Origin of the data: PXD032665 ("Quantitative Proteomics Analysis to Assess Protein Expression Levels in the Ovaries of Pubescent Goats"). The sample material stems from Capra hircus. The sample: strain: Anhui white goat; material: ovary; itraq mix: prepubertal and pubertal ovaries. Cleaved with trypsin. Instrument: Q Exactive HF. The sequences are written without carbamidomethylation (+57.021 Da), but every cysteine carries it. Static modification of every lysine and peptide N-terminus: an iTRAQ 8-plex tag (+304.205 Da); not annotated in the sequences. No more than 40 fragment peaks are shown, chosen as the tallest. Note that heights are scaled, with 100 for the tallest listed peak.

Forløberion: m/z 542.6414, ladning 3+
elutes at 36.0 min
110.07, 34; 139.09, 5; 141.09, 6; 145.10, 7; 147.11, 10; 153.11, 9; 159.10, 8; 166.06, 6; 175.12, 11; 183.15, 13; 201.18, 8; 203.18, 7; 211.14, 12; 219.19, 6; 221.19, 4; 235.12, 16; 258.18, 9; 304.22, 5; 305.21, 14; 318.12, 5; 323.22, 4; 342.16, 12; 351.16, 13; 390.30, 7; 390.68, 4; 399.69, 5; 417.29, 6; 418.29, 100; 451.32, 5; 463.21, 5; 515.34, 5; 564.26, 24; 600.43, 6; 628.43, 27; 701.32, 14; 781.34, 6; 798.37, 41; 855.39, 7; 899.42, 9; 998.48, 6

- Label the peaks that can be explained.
  175.12 [y1]; 463.21 [y3]; 564.26 [y4]; 701.32 [y5]; 351.16 [y5 2+]; 798.37 [y6]; 399.69 [y6 2+]; 899.42 [y7]; 998.48 [y8]; 418.29 [b1]; 515.34 [b2]; 628.43 [b3]; 318.12 [y2-NH3]; 342.16 [y5-H2O 2+]; 781.34 [y6-NH3]; 390.68 [y6-H2O 2+]; 390.30 [a1]; 600.43 [a3]; 183.15 [PL-CO internal]; 211.14 [PL internal]; 235.12 [PH internal]; 110.07 [imm. H]

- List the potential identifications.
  {"LPLVTPHTQCR": "99%"}

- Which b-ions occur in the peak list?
  b1, b2 and b3.

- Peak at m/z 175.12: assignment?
  The identity of the m/z 175.12 peak is y1: the last residue (R), charge 1+.

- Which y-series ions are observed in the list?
  y1, y3, y4, y5, y6, y7 and y8.

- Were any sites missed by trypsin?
  No site was missed.